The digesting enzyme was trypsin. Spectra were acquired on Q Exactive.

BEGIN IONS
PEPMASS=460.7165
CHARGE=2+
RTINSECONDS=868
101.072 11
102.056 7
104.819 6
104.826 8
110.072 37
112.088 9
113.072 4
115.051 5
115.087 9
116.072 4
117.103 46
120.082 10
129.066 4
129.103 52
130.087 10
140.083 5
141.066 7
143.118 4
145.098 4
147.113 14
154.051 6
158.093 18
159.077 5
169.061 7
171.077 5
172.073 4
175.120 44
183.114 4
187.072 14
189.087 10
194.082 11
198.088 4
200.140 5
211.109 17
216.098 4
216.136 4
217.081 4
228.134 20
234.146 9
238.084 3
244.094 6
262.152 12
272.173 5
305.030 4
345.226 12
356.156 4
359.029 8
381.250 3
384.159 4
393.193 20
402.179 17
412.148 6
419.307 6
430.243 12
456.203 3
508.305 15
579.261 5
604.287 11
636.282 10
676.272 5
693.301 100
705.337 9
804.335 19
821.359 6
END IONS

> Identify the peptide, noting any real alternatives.
1. VQGGGEMSR (very strong, 99%)

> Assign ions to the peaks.
101.072 -> Imm-Q, 102.056 -> Imm-E, 112.088 -> Imm-R-NH3, 158.093 -> y1-NH3, 172.073 -> int GGG, 175.120 -> y1, 200.140 -> a2, 211.109 -> b2-NH3, 228.134 -> b2, 244.094 -> int GGE, 262.152 -> y2, 393.193 -> y3, 402.179 -> y8-H2O++, 579.261 -> y5, 636.282 -> y6, 676.272 -> y7-NH3, 693.301 -> y7, 804.335 -> y8-NH3, 821.359 -> y8

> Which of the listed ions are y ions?
y1, y2, y3, y5, y6, y7 and y8.